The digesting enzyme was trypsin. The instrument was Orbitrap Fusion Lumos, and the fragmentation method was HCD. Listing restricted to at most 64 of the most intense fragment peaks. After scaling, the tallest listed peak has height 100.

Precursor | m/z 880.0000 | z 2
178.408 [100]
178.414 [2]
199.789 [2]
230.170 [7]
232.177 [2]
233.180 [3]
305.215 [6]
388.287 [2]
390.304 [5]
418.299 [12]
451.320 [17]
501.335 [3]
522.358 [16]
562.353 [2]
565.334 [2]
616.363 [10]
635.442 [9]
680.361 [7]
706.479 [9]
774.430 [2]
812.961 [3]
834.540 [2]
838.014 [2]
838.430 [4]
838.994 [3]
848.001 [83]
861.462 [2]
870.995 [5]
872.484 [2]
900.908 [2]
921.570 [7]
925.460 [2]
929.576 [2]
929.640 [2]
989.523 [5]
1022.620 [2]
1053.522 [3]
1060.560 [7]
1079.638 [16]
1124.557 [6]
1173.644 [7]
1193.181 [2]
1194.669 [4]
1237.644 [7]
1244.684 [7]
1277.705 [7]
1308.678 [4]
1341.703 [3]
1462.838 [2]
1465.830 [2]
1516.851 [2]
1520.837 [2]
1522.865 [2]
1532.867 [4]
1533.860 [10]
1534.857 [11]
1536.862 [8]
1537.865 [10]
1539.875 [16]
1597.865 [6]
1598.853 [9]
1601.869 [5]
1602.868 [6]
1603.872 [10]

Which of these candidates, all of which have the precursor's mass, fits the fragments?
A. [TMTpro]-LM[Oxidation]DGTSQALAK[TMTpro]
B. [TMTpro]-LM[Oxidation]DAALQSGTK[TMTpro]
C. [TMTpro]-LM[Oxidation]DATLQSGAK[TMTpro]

A
Match counts for b and y ions: 19 for A, 8 for B and 10 for C.

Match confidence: 0.99
Fragment annotation: 305.215 [intact tag], 390.304 [a1], 418.299 [b1], 451.320 [y1], 501.335 [b2-CH4SO], 522.358 [y2], 565.334 [b2], 616.363 [b3-CH4SO], 635.442 [y3], 680.361 [b3], 706.479 [y4], 774.430 [b5-CH4SO], 834.540 [y5], 838.430 [b5], 848.001 [prec-CH4SO++], 861.462 [b6-CH4SO], 870.995 [prec-H2O++], 921.570 [y6], 925.460 [b6], 989.523 [b7-CH4SO], 1022.620 [y7], 1053.522 [b7], 1060.560 [b8-CH4SO], 1079.638 [y8], 1124.557 [b8], 1173.644 [b9-CH4SO], 1194.669 [y9], 1237.644 [b9], 1244.684 [b10-CH4SO], 1277.705 [y10-CH4SO], 1308.678 [b10], 1341.703 [y10]